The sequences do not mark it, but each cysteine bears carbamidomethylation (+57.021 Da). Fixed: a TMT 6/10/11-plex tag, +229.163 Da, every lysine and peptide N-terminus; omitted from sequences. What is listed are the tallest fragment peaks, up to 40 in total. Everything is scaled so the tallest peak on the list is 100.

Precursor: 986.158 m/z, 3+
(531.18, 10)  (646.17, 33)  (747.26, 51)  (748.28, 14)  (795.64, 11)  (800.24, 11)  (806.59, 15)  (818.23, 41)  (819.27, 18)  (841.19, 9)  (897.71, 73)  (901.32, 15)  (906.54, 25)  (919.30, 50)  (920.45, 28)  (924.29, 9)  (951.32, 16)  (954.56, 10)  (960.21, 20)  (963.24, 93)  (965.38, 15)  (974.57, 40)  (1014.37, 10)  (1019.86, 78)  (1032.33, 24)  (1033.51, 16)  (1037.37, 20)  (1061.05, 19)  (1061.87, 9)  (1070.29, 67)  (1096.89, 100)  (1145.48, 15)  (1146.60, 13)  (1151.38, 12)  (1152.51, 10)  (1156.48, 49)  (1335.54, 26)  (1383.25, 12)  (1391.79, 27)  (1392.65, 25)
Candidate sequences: {"VTAMEYLNGQDCSLLLTATDDGAIR": "90%"}
Modified residues: only the fixed ones; Chemical formula: C122[13C]4H207N32[15N]O44S2; Calculated monoisotopic mass: 2955.4521 Da; Intensity explained: 73%; Cleavages seen: 13 of 24; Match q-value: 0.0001; Taxon: Mus musculus
Matched peaks:
b15^2+: 963.24
b16^2+: 1019.86
b17^2+: 1070.29
y7: 747.26
y9: 919.30
b19^2+: 1156.48
y8: 818.23
y6: 646.17
y9 isotope: 920.45
b24^2+: 1391.79
b23^2+: 1335.54
b14^2+: 906.54
y10: 1032.33
b7: 1037.37
y18^2+: 960.21
b17-H2O^2+: 1061.05
y8 isotope: 819.27
y10 isotope: 1033.51
y18-H2O^2+: 951.32
y9-H2O: 901.32
b12^2+: 806.59
y11: 1145.48
y7 isotope: 748.28
y11 isotope: 1146.60
b8: 1151.38
y8-H2O: 800.24
y5: 531.18
y10-H2O: 1014.37
b8 isotope: 1152.51
b6: 924.29

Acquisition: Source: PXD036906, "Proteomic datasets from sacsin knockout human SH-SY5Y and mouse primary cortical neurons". The origin of the sample is Mus musculus. Proteins were digested with trypsin. Fragmentation type: CID. Low-resolution MS/MS; allow 0.5 m/z on fragment masses.